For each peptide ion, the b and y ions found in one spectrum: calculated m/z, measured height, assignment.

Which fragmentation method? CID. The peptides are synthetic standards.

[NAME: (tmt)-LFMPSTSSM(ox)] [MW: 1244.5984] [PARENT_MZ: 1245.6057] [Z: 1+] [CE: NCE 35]
|Mass|Intensity|annotation|
|:-:|:-:|:-:|
|490.32|42|b2|
|528.20|1|y5|
|621.36|100|b3|
|625.25|23|y6|
|718.42|4|b4|
|756.29|9|y7|
|805.45|15|b5|
|903.36|7|y8|
|906.50|29|b6|
|993.53|33|b7|
|1080.56|57|b8|

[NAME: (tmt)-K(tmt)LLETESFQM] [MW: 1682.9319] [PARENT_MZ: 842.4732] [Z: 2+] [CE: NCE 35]
|Mass|Intensity|annotation|
|:-:|:-:|:-:|
|278.12|1|y2|
|425.19|1|y3|
|522.35|5|b5^2+|
|586.87|27|b6^2+|
|587.43|16|b1|
|630.38|35|b7^2+|
|700.51|5|b2|
|703.92|25|b8^2+|
|742.31|2|y6|
|767.95|100|b9^2+|
|813.60|9|b3|
|942.64|13|b4|
|1043.69|5|b5|
|1172.73|12|b6|
|1259.76|9|b7|
|1406.83|11|b8|

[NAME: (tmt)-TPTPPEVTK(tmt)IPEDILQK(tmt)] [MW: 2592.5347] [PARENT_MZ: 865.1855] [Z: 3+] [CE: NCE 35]
|Mass|Intensity|annotation|
|:-:|:-:|:-:|
|331.22|16|b1|
|376.28|13|y1|
|428.27|1|b2|
|504.33|7|y2|
|529.32|11|b3|
|536.32|1|y7^2+|
|592.86|3|y8^2+|
|617.42|7|y3|
|626.37|1|b4|
|705.42|41|b9^2+|
|723.42|1|b5|
|730.50|30|y4|
|761.97|81|b10^2+|
|771.49|6|y9^2+|
|810.49|2|b11^2+|
|822.01|16|y10^2+|
|845.53|9|y5|
|852.47|5|b6|
|871.55|4|y11^2+|
|875.01|2|b12^2+|
|932.53|42|b13^2+|
|951.53|4|b7|
|974.57|2|y6|
|984.59|5|y13^2+|
|989.07|6|b14^2+|
|1033.12|66|y14^2+|
|1045.61|2|b15^2+|
|1052.58|3|b8|
|1071.62|61|y7|
|1083.64|4|y15^2+|
|1109.64|7|b16^2+|
|1132.17|100|y16^2+|
|1184.71|7|y8|
|1522.92|1|b10|
|1541.97|1|y9|
|1643.01|2|y10|

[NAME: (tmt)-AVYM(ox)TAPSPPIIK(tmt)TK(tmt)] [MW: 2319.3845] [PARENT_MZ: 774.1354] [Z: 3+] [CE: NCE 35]
|Mass|Intensity|annotation|
|:-:|:-:|:-:|
|301.21|8|b1|
|376.28|10|y1|
|400.28|14|b2|
|417.79|3|y3^2+|
|474.34|6|y4^2+|
|477.32|8|y2|
|530.88|3|y5^2+|
|563.34|12|b3|
|579.40|6|y6^2+|
|627.93|100|y7^2+|
|671.45|5|y8^2+|
|710.37|10|b4|
|719.97|50|y9^2+|
|755.49|24|y10^2+|
|806.02|13|y11^2+|
|811.42|9|b5|
|834.58|12|y3|
|879.53|6|y12^2+|
|882.46|23|b6|
|922.54|9|b13^2+|
|947.67|8|y4|
|961.07|12|y13^2+|
|973.07|4|b14^2+|
|979.51|2|b7|
|1010.60|5|y14^2+|
|1060.75|4|y5|
|1066.54|13|b8|
|1157.80|9|y6|
|1254.85|11|y7|
|1341.89|2|y8|
|1373.73|1|b11|
|1438.94|9|y9|

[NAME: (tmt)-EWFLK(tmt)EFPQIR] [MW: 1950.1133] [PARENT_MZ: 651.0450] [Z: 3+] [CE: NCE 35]
|Mass|Intensity|annotation|
|:-:|:-:|:-:|
|288.20|3|y2|
|330.70|2|y5^2+|
|359.21|38|b1|
|416.26|2|y3|
|513.31|44|y4|
|545.29|21|b2|
|573.85|26|y7^2+|
|581.85|94|b5^2+|
|630.39|35|y8^2+|
|646.38|8|b6^2+|
|660.38|67|y5|
|692.36|25|b3|
|703.92|26|y9^2+|
|719.91|100|b7^2+|
|768.44|9|b8^2+|
|789.43|22|y6|
|796.96|71|y10^2+|
|805.44|19|b4|
|832.47|78|b9^2+|
|889.01|44|b10^2+|
|1146.68|5|y7|
|1259.77|1|y8|
|1291.75|2|b6|
|1438.81|5|b7|

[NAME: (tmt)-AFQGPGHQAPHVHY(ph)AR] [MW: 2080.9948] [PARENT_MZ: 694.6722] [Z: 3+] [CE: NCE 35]
|Mass|Intensity|annotation|
|:-:|:-:|:-:|
|246.16|2|y2|
|301.21|6|b1|
|431.69|14|y6^2+|
|448.28|32|b2|
|462.75|39|b7^2+|
|480.22|41|y7^2+|
|489.19|17|y3|
|515.73|10|y8^2+|
|526.78|80|b8^2+|
|562.30|99|b9^2+|
|576.33|15|b3|
|579.76|3|y9^2+|
|610.82|3|b10^2+|
|626.24|48|y4|
|633.36|24|b4|
|648.29|22|y10^2+|
|676.80|30|y11^2+|
|679.35|45|b11^2+|
|725.31|34|y5|
|728.89|13|b12^2+|
|730.41|3|b5|
|753.84|10|y13^2+|
|787.43|23|b6|
|797.42|19|b13^2+|
|817.87|1|y14^2+|
|862.37|17|y6|
|891.40|6|y15^2+|
|918.93|5|b14^2+|
|924.49|24|b7|
|954.45|15|b15^2+|
|959.42|100|y7|
|1030.46|23|y8|
|1052.55|13|b8|
|1123.58|20|b9|
|1295.58|1|y10|

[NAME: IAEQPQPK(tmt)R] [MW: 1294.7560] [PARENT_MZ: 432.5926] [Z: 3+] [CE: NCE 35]
|Mass|Intensity|annotation|
|:-:|:-:|:-:|
|175.12|3|y1|
|185.13|16|b2|
|314.17|5|b3|
|315.22|8|y3^2+|
|379.25|2|y4^2+|
|427.77|26|y5^2+|
|442.23|4|b4|
|491.80|15|y6^2+|
|539.28|1|b5|
|556.32|100|y7^2+|
|591.84|40|y8^2+|
|629.43|1|y3|

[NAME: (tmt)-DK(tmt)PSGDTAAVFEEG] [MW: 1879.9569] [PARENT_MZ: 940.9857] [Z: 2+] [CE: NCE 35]
|Mass|Intensity|annotation|
|:-:|:-:|:-:|
|345.20|10|b1|
|481.19|6|y4|
|580.26|6|y5|
|615.84|29|b8^2+|
|651.30|77|y6|
|700.89|100|b10^2+|
|702.46|20|b2|
|722.34|9|y7|
|774.43|42|b11^2+|
|823.38|7|y8|
|838.95|79|b12^2+|
|886.54|3|b4|
|903.47|71|b13^2+|
|995.43|3|y10|
|1058.59|21|b6|
|1159.64|2|b7|
|1179.52|4|y12|
|1230.67|6|b8|
|1301.71|9|b9|
|1400.78|9|b10|
|1536.77|8|y13|
|1547.85|2|b11|